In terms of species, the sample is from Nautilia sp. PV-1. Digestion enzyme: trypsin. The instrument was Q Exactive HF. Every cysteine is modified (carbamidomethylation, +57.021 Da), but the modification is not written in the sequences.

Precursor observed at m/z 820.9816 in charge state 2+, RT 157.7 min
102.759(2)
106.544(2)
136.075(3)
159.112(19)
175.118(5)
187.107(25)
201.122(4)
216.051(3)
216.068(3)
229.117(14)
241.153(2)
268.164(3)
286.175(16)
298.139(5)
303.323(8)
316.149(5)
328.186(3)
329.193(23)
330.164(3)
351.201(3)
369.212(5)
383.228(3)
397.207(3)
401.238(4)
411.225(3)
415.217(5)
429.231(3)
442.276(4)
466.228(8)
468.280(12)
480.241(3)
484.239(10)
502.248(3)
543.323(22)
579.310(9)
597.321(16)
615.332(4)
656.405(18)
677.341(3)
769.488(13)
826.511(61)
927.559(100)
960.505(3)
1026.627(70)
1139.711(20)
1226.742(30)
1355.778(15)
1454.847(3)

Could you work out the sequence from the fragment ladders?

The precursor at m/z 820.9816 with charge 2+ has a neutral mass of 1639.949 Da.

y ions read from the C-terminal end; the starting point is water plus a proton (19.018):
y1 175.118: +156.100 = R
y3 329.193: +154.075 = a mass that would fit G + P
y4 442.276: +113.083 = L/I
y5 543.323: +101.047 = T
y6 656.405: +113.082 = L/I
y7 769.488: +113.083 = L/I
y8 826.511: +57.023 = G
y9 927.559: +101.048 = T
y10 1026.627: +99.068 = V
y11 1139.711: +113.084 = L/I
y12 1226.742: +87.031 = S
y13 1355.778: +129.036 = E
y14 1454.847: +99.069 = V
Step from the last y ion to MH+: 186.11 = a mass that would fit S + V

b series, read from the N-terminus, starting from a proton (1.007):
b2 187.107: +186.100 = a mass that would fit S + V
b3 286.175: +99.068 = V
b4 415.217: +129.042 = E
b5 502.248: +87.031 = S
b6 615.332: +113.084 = L/I

These steps get as far as [gap 186.100]VESLVTGLLTL[gap 154.075]R, leaving the gaps open. L = Leu or Ile.

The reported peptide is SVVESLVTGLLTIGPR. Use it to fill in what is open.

Gap 186.100 -> SV (186.100)
Gap 154.075 -> GP (154.074)
The whole peptide comes to 1639.951 Da, against 1639.949 measured.

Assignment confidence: 99%
Matched peaks: a2 (159.112) | y1 (175.118) | b2 (187.107) | internal-SL (201.122) | internal-VE (229.117) | b3-H2O (268.164) | b3 (286.175) | internal-VES-H2O (298.139) | internal-VES (316.149) | internal-VVE (328.186) | y3 (329.193) | internal-ESL (330.164) | internal-TIGP (369.212) | b4-H2O (397.207) | internal-SLVT (401.238) | b4 (415.217) | internal-VESL (429.231) | y4 (442.276) | b5-H2O (484.239) | b5 (502.248) | y5 (543.323) | b6-H2O (597.321) | b6 (615.332) | y6 (656.405) | y7 (769.488) | y8 (826.511) | y9 (927.559) | y10 (1026.627) | y11 (1139.711) | y12 (1226.742) | y13 (1355.778) | y14 (1454.847)